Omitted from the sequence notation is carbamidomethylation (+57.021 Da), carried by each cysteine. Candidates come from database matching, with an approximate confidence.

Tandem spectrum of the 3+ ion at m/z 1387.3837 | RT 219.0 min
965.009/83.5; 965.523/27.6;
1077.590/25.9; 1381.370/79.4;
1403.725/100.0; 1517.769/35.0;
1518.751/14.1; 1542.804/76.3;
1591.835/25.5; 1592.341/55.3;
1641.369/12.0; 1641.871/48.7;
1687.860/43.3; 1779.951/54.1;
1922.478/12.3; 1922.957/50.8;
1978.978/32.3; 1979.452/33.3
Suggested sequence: TAEGQDYLVVATTRPETLLGDAAVAVN[+0.9840]PNDERYQALIGK (0.30); or something unlisted (0.70)
Peak assignments: 1077.590 y9 | 1403.725 y12 | 1518.751 y13 | 965.523 y18²⁺ | 1542.804 y29²⁺ | 1592.341 y30²⁺ | 1641.871 y31²⁺ | 1779.951 y33²⁺ | 1922.478 b36²⁺ | 1978.978 b37²⁺ | 1381.370 parent-H2O³⁺

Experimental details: Derived from Pseudomonas putida KT2440. Experimental condition: strain: PaW85 (KT2440 isogenic); material: whole cells; genotype: rluA deletion; medium: M9 glucose + casamino acids; time: mid-log phase. Protease: trypsin. Source instrument: LTQ Orbitrap XL.